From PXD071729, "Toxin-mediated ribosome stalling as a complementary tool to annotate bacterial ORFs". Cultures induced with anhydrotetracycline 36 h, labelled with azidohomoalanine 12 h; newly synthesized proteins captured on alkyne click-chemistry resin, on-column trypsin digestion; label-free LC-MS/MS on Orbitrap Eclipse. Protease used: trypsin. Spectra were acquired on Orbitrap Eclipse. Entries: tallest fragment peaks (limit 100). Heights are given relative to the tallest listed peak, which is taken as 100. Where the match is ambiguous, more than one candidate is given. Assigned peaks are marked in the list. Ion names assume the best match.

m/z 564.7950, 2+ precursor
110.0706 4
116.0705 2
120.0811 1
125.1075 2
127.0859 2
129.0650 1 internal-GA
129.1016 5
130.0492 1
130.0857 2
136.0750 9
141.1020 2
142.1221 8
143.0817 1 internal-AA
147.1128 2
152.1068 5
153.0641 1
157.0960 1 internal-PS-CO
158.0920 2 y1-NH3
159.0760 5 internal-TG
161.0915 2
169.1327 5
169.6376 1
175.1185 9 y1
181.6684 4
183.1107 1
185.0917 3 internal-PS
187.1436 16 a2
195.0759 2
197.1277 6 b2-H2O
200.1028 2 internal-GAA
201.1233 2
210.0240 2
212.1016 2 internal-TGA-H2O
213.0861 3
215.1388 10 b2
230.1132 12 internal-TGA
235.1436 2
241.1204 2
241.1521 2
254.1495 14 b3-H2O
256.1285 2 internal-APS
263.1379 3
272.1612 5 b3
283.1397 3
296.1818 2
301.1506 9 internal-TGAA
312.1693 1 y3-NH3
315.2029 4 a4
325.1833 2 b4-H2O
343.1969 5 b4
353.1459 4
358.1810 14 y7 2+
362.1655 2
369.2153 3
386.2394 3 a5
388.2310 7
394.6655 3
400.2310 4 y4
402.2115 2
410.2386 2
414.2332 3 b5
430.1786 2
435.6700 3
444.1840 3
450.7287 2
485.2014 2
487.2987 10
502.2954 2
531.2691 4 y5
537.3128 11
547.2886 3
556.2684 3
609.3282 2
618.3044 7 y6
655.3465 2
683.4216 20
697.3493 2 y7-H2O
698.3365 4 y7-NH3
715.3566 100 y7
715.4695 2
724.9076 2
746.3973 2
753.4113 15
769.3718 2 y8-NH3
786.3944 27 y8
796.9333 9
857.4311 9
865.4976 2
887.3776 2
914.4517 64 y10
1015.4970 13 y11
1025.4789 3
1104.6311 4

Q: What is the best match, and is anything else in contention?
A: {"LTGAAPSMAGPR": "99%"}

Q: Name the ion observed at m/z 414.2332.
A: What appears at m/z 414.2332 is b5, namely the first 5 residues (LTGAA), charge 1+.

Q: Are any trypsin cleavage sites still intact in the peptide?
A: None.

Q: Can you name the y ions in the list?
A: y1, y4, y5, y6, y7, y8, y10 and y11.

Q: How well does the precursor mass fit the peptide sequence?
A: By calculation the m/z is 564.7951, which means an error of -0.2 ppm.